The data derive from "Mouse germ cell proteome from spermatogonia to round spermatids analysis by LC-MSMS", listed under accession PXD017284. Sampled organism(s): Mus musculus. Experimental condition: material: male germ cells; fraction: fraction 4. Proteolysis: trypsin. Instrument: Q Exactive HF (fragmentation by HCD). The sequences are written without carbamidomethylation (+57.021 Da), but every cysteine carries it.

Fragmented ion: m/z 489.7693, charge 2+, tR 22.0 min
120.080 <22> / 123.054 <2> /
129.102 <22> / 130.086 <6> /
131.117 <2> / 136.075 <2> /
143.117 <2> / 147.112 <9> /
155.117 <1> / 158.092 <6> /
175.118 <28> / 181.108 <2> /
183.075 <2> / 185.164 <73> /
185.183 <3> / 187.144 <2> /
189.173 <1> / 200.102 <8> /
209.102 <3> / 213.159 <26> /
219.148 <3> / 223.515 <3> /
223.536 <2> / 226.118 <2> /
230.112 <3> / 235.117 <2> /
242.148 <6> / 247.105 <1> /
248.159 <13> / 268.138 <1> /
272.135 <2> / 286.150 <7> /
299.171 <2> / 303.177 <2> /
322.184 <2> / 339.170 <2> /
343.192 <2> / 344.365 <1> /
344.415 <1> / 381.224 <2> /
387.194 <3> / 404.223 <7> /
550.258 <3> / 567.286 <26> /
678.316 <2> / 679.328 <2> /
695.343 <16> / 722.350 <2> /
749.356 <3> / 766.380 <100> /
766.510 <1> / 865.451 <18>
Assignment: IVAQYTQR
Match probability: 99%
Molecular formula: C43H71N13O13
Matched intensity: 73%
Cleavages seen: 7 of 7
From protein: Superkiller complex protein 3 (Skic3, F8VPK0)
Organism: Mus musculus
Observed mass: 977.524 Da
Fragment ions:
120.080 <22> <?> / 123.054 <2> <?> /
129.102 <22> <?> / 130.086 <6> <?> /
131.117 <2> <?> / 136.075 <2> <Imm-Y> /
143.117 <2> <?> / 147.112 <9> <?> /
155.117 <1> <?> / 158.092 <6> <y1-NH3> /
175.118 <28> <y1> / 181.108 <2> <?> /
183.075 <2> <?> / 185.164 <73> <a2> /
185.183 <3> <?> / 187.144 <2> <?> /
189.173 <1> <?> / 200.102 <8> <int AQ> /
209.102 <3> <?> / 213.159 <26> <b2> /
219.148 <3> <?> / 223.515 <3> <?> /
223.536 <2> <?> / 226.118 <2> <?> /
230.112 <3> <int TQ> / 235.117 <2> <?> /
242.148 <6> <?> / 247.105 <1> <?> /
248.159 <13> <?> / 268.138 <1> <?> /
272.135 <2> <?> / 286.150 <7> <y2-NH3> /
299.171 <2> <int VAQ> / 303.177 <2> <y2> /
322.184 <2> <?> / 339.170 <2> <y5-H2O++> /
343.192 <2> <?> / 344.365 <1> <?> /
344.415 <1> <?> / 381.224 <2> <?> /
387.194 <3> <y3-NH3> / 404.223 <7> <y3> /
550.258 <3> <y4-NH3> / 567.286 <26> <y4> /
678.316 <2> <y5-NH3> / 679.328 <2> <?> /
695.343 <16> <y5> / 722.350 <2> <?> /
749.356 <3> <y6-NH3> / 766.380 <100> <y6> /
766.510 <1> <?> / 865.451 <18> <y7>